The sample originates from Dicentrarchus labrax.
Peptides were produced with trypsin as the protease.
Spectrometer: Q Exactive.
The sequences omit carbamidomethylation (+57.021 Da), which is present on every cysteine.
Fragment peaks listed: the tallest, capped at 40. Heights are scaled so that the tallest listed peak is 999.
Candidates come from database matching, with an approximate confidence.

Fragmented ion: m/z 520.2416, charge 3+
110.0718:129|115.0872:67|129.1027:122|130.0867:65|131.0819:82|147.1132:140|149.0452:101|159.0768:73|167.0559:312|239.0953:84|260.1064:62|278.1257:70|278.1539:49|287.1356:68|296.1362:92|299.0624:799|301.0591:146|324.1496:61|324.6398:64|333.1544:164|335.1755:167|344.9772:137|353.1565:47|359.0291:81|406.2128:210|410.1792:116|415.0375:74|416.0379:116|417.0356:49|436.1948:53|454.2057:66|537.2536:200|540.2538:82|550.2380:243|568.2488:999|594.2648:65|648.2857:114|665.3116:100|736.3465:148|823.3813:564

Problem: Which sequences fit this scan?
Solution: SAHGTNPASAQMAGMK (near certain, 99%)

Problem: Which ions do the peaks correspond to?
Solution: {"147.1132": "y1", "278.1539": "y2", "335.1755": "y3", "406.2128": "y4", "537.2536": "y5", "159.0768": "b2", "296.1362": "b3", "353.1565": "b4", "454.2057": "b5", "568.2488": "b6", "333.1544": "b7++", "736.3465": "b8", "129.1027": "y1-H2O", "130.0867": "y1-NH3", "278.1257": "b3-H2O", "436.1948": "b5-H2O", "550.2380": "b6-H2O", "324.1496": "b7-H2O++", "324.6398": "b7-NH3++", "131.0819": "a2", "540.2538": "a6", "260.1064": "internal-QM", "287.1356": "internal-SAQ", "410.1792": "internal-HGTN", "110.0718": "immonium H"}

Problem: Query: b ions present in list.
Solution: b2, b3, b4, b5, b6, b7 and b8.